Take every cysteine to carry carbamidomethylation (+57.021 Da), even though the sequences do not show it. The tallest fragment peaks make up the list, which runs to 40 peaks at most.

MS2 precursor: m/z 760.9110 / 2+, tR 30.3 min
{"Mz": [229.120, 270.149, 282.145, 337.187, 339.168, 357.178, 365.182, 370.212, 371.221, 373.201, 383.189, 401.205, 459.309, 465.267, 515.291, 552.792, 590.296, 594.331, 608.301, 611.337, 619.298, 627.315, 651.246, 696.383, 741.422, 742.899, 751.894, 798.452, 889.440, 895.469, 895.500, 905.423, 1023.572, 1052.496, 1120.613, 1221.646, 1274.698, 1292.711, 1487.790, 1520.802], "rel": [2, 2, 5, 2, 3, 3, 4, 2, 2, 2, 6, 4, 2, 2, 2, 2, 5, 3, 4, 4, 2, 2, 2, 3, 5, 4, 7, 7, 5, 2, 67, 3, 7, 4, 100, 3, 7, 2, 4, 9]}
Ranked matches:
#1 EVATPQPGPGEALVR (prob. 99%)
Modifications: none; Molecular formula: C66H109N19O22; Calculated mass: 1519.7995 Da; Precursor error: +5.3 ppm; Intensity explained: 77%; Bonds covered: 8 of 14
Assignments:
ion	m/z
y(7)	741.422
y(7)^2	371.221
y(8)	798.452
y(9)	895.500
y(10)	1023.572
y(11)	1120.613
y(12)	1221.646
y(12)^2	611.337
y(13)	1292.711
y(14)^2	696.383
b(2)	229.120
b(4)	401.205
y(13)-18	1274.698
b(3)-18	282.145
b(4)-18	383.189
b(6)-18	608.301
p-18^2	751.894
int ATP	270.149

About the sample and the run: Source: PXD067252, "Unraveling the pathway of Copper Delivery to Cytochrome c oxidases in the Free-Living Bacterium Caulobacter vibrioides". The sample was prepared from Caulobacter vibrioides NA1000. For digestion, trypsin was used. The spectra were recorded on timsTOF Pro.